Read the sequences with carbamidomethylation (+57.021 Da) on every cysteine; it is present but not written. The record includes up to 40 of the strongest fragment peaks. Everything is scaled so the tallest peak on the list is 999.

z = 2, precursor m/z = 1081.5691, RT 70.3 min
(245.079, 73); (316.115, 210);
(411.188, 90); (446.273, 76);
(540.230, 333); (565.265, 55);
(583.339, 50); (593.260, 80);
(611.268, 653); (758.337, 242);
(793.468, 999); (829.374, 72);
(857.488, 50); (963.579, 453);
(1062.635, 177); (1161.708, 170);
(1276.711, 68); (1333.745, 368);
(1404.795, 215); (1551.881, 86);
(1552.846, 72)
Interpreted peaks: 446.27 = y4; 793.47 = y7; 963.58 = y9; 1062.64 = y10; 1161.71 = y11; 1333.75 = y13; 1404.80 = y14; 1551.88 = y15; 411.19 = b4; 540.23 = b5; 611.27 = b6; 758.34 = b7; 829.37 = b8; 593.26 = b6-H2O; 245.08 = int. DE; 316.12 = int. ADE
Sequences that fit:
1. [-17.0265]-QIADEAFAGDVVGIPIHGTLR (confidence 0.99)
Modified residues: cyclisation to pyroglutamate on the N-terminus | Calculated monoisotopic mass: 2161.1168 Da | Matched intensity: 94% | Cleavages seen: 10 of 20 | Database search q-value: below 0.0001 | From protein: Peptide chain release factor 3 (prfC, Q576Q3) | Position in protein: 344-364 | Organism: Brucella abortus | Neutral mass: 2161.124 Da | Order not fixed by the main ion series: Q1-D4, G9-D10, G13-I14, P15-H17, G18-R21

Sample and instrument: Sample organism: Brucella abortus. Sample conditions: strain: 104-M; material: cells. Digestion enzyme: trypsin. The instrument was Q Exactive.